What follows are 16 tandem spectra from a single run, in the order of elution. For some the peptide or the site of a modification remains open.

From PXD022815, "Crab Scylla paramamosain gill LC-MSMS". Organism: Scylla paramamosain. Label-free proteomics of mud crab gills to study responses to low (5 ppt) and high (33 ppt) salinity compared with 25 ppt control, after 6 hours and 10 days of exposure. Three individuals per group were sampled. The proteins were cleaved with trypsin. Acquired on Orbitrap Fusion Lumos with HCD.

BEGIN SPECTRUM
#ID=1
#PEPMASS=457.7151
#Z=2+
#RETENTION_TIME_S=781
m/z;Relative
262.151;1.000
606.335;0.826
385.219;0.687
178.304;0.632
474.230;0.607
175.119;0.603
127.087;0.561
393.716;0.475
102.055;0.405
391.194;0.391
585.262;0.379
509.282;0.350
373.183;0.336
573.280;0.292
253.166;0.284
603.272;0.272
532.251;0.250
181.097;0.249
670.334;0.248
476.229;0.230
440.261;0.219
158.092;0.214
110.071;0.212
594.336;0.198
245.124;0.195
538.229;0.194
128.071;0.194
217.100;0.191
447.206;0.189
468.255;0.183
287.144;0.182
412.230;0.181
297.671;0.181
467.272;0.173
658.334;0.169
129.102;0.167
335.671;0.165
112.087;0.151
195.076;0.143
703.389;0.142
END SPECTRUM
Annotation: y1 +R (175.12), y4 +PM[Oxidation]G (476.23), y5 +P (573.28), y5^2 (287.14), y6 +P (670.33), y6^2 (335.67), y1-NH3 (158.09), y4-CH4SO (412.23), y5-CH4SO (509.28), y6-CH4SO (606.34), y7-CH4SO (703.39), b2-CH4SO (181.10), a2 (217.10), imm. R-NH3 (112.09)
Assignment: M[Oxidation]PPPPM[Oxidation]GR
How sure: 0.98
Mods: oxidation on M1 and oxidation on M6 | Precursor mass error: +0.7 ppm | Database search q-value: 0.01 | Measured neutral mass: 913.416 Da

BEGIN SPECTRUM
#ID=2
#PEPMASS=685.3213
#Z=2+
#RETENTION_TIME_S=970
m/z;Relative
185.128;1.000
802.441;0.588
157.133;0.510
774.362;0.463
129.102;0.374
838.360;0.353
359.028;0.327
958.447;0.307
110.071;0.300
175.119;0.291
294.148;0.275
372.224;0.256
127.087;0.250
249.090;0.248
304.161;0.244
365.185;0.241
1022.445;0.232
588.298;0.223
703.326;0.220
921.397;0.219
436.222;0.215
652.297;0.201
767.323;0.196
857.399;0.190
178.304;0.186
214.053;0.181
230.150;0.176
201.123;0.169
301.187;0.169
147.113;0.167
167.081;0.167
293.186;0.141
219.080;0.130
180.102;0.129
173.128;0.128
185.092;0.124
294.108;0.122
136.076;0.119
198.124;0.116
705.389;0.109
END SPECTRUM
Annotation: y1 +K (147.11), y2 +M[Oxidation] (294.15), y3 +A (365.19), y4 +A (436.22), y6 +SE (652.30), y7 +D (767.32), y8 +A (838.36), b2 +LA (185.13), y1-H2O (129.10), y2-CH4SO (230.15), y3-CH4SO (301.19), y4-CH4SO (372.22), y6-CH4SO (588.30), y7-CH4SO (703.33), y8-CH4SO (774.36), y9-CH4SO (921.40), y10-CH4SO (1022.45), a2 (157.13)
Assignment: LAVTM[Oxidation]ADSEAAM[Oxidation]K
How sure: 0.99
Mods: oxidation on M5 and oxidation on M12 | Precursor mass error: +1.1 ppm | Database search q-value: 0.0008 | Measured neutral mass: 1368.628 Da

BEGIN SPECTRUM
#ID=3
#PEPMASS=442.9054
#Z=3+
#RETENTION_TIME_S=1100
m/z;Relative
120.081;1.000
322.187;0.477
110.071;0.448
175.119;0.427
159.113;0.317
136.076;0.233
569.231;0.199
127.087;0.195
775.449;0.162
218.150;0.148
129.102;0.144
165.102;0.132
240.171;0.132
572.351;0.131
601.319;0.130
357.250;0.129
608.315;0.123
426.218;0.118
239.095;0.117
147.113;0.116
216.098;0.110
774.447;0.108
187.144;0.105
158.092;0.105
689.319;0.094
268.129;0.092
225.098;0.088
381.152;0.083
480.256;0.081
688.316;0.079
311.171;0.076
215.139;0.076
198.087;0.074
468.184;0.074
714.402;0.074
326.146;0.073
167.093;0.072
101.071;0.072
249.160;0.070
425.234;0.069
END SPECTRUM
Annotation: y1 +K (147.11), y2 +A (218.15), b3 +TSH (326.15), b5 +QD (569.23), y1-H2O (129.10), imm. Q (101.07), imm. H (110.07)
Assignment: TSHQDVLNTIAK
How sure: 0.90
Mods: none | Precursor mass error: +0.3 ppm | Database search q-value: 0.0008 | Measured neutral mass: 1325.694 Da

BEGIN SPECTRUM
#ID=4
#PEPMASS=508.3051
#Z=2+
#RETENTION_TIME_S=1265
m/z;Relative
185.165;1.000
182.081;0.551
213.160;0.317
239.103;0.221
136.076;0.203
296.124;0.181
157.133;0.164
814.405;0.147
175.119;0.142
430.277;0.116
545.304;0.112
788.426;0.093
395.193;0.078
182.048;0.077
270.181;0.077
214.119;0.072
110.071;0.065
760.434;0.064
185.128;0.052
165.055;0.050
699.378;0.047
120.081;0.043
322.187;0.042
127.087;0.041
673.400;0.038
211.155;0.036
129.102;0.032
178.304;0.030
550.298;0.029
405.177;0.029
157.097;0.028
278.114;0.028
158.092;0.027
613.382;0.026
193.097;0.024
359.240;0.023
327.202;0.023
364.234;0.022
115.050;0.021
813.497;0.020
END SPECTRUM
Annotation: y1 +R (175.12), y4 +FVE (550.30), y6 +PI (760.43), b5 (613.38), y1-NH3 (158.09), imm. F (120.08)
Assignment: RVPIFVER
How sure: 0.90
Mods: none | Precursor mass error: -1.8 ppm | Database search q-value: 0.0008 | Measured neutral mass: 1014.596 Da

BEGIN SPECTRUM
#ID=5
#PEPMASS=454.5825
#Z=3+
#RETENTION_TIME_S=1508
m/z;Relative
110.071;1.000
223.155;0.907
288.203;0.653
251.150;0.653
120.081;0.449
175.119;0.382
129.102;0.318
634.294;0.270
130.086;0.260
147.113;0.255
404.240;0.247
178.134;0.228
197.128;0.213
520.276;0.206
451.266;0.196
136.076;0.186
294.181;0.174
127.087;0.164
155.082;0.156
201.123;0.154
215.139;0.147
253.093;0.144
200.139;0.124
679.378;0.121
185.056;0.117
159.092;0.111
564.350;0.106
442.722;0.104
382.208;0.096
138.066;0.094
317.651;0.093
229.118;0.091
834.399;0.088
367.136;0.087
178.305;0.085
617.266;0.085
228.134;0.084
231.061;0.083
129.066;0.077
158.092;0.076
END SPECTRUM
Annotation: y1 +K (147.11), y2 +F (294.18), b2 +HL (251.15), b8^2 (442.72), y1-H2O (129.10), y1-NH3 (130.09), a2 (223.16), internal PG-CO (127.09), internal PG (155.08), internal LN-CO (200.14), internal DI-CO (201.12), internal LN (228.13), internal DI (229.12), internal HD (253.09), internal NHD (367.14), internal PGLN (382.21), internal PGLNHD (634.29), imm. H (110.07), imm. F (120.08)
Assignment: HLPGLNHDIAFK
How sure: 0.90
Mods: none | Precursor mass error: +0.4 ppm | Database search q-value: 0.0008 | Measured neutral mass: 1360.726 Da

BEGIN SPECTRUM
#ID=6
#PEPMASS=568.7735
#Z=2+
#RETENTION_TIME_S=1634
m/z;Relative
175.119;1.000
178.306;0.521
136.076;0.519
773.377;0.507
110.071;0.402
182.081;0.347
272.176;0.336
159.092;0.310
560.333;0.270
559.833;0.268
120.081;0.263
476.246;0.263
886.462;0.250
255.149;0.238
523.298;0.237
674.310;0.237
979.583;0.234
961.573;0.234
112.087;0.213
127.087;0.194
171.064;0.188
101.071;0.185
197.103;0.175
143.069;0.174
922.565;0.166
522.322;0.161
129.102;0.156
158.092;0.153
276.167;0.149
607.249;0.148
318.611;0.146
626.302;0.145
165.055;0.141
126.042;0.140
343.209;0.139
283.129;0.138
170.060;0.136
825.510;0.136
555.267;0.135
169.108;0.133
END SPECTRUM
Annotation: y1 +R (175.12), y2 +T (276.17), y4 +AE (476.25), y1-NH3 (158.09), y6-CH4SO (674.31), y7-CH4SO (773.38), y8-CH4SO (886.46), a2 (272.18), imm. R-NH3 (112.09), imm. W (159.09)
Assignment: WLVM[Oxidation]DAETR
How sure: 0.90
Mods: oxidation on M4 | Precursor mass error: -0.7 ppm | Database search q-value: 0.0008 | Measured neutral mass: 1135.532 Da

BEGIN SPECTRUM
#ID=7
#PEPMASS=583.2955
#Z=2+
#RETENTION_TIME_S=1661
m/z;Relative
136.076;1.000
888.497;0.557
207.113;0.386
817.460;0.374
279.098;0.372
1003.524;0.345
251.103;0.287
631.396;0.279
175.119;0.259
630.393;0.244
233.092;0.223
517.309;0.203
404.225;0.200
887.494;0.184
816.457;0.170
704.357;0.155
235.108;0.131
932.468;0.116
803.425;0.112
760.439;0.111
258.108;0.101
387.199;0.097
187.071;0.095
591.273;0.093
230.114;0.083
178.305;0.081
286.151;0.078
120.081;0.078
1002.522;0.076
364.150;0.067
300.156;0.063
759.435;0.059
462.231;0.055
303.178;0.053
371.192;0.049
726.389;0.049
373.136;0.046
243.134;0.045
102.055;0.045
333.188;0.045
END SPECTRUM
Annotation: y1 +R (175.12), y2 +Q (303.18), y3 +T (404.23), y4 +I (517.31), y5 +L (630.39), y6 +E (759.44), y7 +G (816.46), y8 +A (887.49), y9 +D (1002.52), b2 +YD (279.10), y2-NH3 (286.15), y3-NH3 (387.20), a2 (251.10), internal DA (187.07), internal TQ (230.11), internal EL (243.13), internal AGE (258.11), internal GEL (300.16), internal AGEL (371.19), internal DAGE (373.14), imm. E (102.06), imm. Y (136.08)
Assignment: YDAGELITQR
How sure: 0.99
Mods: none | Precursor mass error: -0.9 ppm | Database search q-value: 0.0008 | Measured neutral mass: 1164.576 Da

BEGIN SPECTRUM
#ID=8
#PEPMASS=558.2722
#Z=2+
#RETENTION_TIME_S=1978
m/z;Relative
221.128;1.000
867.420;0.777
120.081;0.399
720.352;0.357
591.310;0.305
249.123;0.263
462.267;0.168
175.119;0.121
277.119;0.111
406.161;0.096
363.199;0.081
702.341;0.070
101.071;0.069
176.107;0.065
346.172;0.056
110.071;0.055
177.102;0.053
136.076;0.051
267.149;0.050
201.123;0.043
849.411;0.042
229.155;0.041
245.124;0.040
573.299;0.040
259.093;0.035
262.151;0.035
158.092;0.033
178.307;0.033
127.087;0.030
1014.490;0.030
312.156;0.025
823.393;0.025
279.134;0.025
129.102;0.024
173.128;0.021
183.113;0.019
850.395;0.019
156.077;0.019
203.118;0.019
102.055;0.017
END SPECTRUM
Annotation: y1 +R (175.12), y2 +S (262.15), y3 +T (363.20), y4 +V (462.27), y5 +E (591.31), y6 +E (720.35), y7 +F (867.42), y8 +F (1014.49), b2 +TF (249.12), y1-NH3 (158.09), y2-NH3 (245.12), y3-NH3 (346.17), y5-H2O (573.30), y6-H2O (702.34), y7-H2O (849.41), y7-NH3 (850.40), a2 (221.13), internal VT-CO (173.13), internal VT-H2O (183.11), internal VT (201.12), internal EE (259.09), internal FE (277.12), internal FEE (406.16), imm. E (102.06), imm. F (120.08)
Assignment: TFFEEVTSR
How sure: 0.99
Mods: none | Precursor mass error: +0.3 ppm | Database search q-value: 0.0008 | Measured neutral mass: 1114.530 Da

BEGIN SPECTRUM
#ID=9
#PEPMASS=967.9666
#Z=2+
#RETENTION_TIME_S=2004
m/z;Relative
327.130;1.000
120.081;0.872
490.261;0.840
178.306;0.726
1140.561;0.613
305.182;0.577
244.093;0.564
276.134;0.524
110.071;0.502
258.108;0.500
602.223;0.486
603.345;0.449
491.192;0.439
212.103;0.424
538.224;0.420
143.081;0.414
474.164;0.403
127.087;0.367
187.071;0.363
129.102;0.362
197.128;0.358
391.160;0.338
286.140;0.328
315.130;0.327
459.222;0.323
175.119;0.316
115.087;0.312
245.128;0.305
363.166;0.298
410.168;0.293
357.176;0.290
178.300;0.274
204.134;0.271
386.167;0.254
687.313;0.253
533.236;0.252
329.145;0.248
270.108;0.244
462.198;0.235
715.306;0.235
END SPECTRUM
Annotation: y2 +GK (204.13), y3 +T (305.18), y5 +GQ (490.26), y6 +I (603.35), b2 +AA (143.08), b4 +VD (357.18), y1-H2O (129.10), y11-CH4SO (1140.56), a2 (115.09), internal DAG (244.09), internal AGF (276.13), internal AVD (286.14), internal PND (327.13), internal DAGF (391.16), internal PNDM[Oxidation] (474.16), internal PNDM[Oxidation]Q (602.22), internal PNDM[Oxidation]QI (715.31), imm. F (120.08)
Assignment: AAVDAGFVPNDM[Oxidation]QIGQTGK
How sure: 0.90
Mods: oxidation on M12 | Precursor mass error: -0.9 ppm | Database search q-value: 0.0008 | Measured neutral mass: 1933.919 Da

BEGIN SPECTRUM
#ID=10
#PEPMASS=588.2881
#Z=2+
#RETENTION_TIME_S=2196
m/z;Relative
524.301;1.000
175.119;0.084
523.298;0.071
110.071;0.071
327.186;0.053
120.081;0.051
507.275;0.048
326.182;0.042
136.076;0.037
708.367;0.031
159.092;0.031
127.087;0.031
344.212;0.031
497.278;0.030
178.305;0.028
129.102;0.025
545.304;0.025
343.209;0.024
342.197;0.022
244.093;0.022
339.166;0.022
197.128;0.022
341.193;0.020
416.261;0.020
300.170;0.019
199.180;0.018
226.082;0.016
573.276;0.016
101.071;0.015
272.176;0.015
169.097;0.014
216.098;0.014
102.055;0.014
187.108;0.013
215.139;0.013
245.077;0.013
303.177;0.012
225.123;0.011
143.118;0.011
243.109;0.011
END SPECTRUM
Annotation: y1 +R (175.12), y2 +Q (303.18), y3 +I (416.26), y4 +E (545.30), y5 +Y (708.37), b2 +[Gln->pyro-Glu]-QL (225.12), b3 +N (339.17), a2 (197.13), imm. Q (101.07), imm. E (102.06), imm. Y (136.08)
Assignment: [Gln->pyro-Glu]-QLNEYEIQR
How sure: 0.90
Mods: cyclisation to pyroglutamate on the N-terminus | Precursor mass error: -0.2 ppm | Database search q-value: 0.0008 | Measured neutral mass: 1174.562 Da

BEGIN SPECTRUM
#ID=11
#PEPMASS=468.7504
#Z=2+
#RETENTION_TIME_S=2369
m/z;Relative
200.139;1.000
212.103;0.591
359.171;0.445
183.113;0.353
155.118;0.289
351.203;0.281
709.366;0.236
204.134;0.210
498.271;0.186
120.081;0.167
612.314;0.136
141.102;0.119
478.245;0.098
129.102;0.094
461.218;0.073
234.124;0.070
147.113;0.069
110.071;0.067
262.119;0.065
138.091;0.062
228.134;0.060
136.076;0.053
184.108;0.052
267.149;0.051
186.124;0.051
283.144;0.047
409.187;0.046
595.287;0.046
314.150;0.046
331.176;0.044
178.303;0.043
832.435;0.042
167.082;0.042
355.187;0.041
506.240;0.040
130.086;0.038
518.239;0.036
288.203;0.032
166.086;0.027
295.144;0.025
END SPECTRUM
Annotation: y1 +K (147.11), y2 +G (204.13), y3 +F (351.20), y4 +F (498.27), y5 +N (612.31), y6 +P (709.37), y6^2 (355.19), b2 +NL (228.13), y1-H2O (129.10), y1-NH3 (130.09), y2-H2O (186.12), y5-NH3 (595.29), a2 (200.14), internal PN-CO (184.11), internal PN (212.10), internal NF-CO (234.12), internal NF (262.12), internal FF-CO (267.15), internal FF (295.14), internal PNF (359.17), internal NFF (409.19), internal PNFF (506.24), imm. F (120.08)
Assignment: NLPNFFGK
How sure: 0.99
Mods: none | Precursor mass error: -0.3 ppm | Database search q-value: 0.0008 | Measured neutral mass: 935.486 Da

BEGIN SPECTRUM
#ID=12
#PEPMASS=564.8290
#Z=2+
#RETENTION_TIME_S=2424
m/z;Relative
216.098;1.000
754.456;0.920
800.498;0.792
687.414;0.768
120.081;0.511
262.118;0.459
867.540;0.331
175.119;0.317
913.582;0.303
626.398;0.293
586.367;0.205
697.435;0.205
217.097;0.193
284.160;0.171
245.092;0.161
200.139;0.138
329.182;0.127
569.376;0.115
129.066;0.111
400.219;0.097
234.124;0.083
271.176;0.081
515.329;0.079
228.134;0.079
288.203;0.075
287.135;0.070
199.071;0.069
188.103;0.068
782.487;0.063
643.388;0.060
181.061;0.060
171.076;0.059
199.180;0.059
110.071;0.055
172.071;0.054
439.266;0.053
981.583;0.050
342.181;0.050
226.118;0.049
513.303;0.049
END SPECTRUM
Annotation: y1 +R (175.12), y2 +I (288.20), y5 +PAI (569.38), y6 +G (626.40), y7 +A (697.44), y8 +G (754.46), y9 +I (867.54), y10 +N (981.58), b2 +FN (262.12), y2-NH3 (271.18), b2-NH3 (245.09), a2 (234.12), internal GA (129.07), internal NI-CO (200.14), internal AGP (226.12), internal NI (228.13), imm. F (120.08)
Assignment: FNIGAGPAIIR
How sure: 0.99
Mods: none | Precursor mass error: -1.5 ppm | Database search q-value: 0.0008 | Measured neutral mass: 1127.643 Da

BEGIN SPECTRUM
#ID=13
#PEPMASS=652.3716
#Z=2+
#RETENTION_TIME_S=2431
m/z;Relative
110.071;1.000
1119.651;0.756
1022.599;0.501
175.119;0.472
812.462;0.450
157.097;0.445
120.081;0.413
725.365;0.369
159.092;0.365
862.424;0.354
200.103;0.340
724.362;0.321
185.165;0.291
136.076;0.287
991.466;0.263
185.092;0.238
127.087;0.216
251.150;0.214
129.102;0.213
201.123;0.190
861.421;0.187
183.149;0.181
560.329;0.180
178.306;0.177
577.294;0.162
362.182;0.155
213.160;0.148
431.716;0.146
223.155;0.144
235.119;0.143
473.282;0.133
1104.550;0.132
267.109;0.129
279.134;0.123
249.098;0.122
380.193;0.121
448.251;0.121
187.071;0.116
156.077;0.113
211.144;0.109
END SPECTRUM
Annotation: y1 +R (175.12), y5 (473.28), y8 +PLE (812.46), y10 +PL (1022.60), y11 +P (1119.65), y11^2 (560.33), b2 +SP (185.09), a2 (157.10)
Assignment: SPPPLPLEGGLAR
How sure: 0.90
Mods: none | Precursor mass error: -0.7 ppm | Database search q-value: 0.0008 | Measured neutral mass: 1302.729 Da

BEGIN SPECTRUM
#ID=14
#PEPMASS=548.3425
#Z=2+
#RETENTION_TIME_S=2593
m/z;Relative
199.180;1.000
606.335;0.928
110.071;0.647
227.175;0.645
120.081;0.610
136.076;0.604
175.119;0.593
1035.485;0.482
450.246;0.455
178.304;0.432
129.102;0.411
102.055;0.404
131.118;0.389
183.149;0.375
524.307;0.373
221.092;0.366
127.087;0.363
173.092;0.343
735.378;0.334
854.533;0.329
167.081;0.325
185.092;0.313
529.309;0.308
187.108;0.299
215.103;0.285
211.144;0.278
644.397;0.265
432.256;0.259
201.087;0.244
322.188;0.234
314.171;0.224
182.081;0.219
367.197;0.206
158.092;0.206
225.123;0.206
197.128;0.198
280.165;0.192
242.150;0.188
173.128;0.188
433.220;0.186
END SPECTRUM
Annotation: y6 (644.40), y8 +PI (854.53), b2 +LQ (242.15), y1-H2O (129.10), b2-NH3 (225.12), imm. E (102.06)
Assignment: LQPIIEALAK
How sure: 0.60
Measured neutral mass: 1094.670 Da

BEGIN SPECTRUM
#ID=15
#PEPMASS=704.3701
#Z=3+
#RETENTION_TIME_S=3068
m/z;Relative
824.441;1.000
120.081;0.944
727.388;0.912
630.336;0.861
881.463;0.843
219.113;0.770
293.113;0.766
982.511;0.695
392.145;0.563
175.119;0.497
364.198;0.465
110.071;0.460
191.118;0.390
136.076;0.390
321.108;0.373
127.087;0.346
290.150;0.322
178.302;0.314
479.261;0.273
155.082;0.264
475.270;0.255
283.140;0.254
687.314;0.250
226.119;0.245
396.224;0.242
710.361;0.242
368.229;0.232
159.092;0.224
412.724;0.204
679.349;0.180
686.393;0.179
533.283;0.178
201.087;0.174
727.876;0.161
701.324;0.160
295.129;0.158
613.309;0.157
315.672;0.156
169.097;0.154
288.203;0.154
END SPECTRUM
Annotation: y1 +R (175.12), y5 (533.28), y6 +P (630.34), y6^2 (315.67), y7 +P (727.39), y7^2 (364.20), y8 +P (824.44), y8^2 (412.72), y9 +G (881.46), y10 +T (982.51), b2 +FA (219.11), b3 +A (290.15), b8 (701.32), y6-NH3 (613.31), y7-NH3 (710.36), a2 (191.12), internal GP-CO (127.09), internal GP (155.08), internal PA (169.10), internal AE (201.09), internal PAG (226.12), internal PAGG (283.14), internal PAGGL (396.22), imm. F (120.08)
Assignment: FAAEPAGGLTTLTGPPPGPGFR
How sure: 0.90
Mods: none | Precursor mass error: +1.8 ppm | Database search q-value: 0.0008 | Measured neutral mass: 2110.088 Da

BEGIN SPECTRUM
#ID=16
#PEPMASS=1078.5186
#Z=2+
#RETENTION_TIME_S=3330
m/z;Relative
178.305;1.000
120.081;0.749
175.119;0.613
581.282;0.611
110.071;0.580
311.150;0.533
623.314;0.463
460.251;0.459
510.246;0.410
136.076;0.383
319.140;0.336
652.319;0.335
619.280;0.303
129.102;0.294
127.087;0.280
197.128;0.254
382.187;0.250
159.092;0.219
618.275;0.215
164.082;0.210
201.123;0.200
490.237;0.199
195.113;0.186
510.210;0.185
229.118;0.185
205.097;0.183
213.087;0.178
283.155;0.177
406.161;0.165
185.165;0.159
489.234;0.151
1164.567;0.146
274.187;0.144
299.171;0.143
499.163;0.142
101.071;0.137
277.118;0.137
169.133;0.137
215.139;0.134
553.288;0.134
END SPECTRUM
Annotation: y1 +R (175.12), y4 +LGD (460.25), y5 +Y (623.31), y10 (1164.57), b2 +FG (205.10), b3 +N (319.14), y12-NH3^2 (652.32), internal VQA (299.17), imm. Q (101.07), imm. F (120.08), imm. Y (136.08)
Assignment: FGNLTTDSGVQALNDYLGDR
How sure: 0.90
Mods: none | Precursor mass error: +2.1 ppm | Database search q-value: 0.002 | Measured neutral mass: 2155.023 Da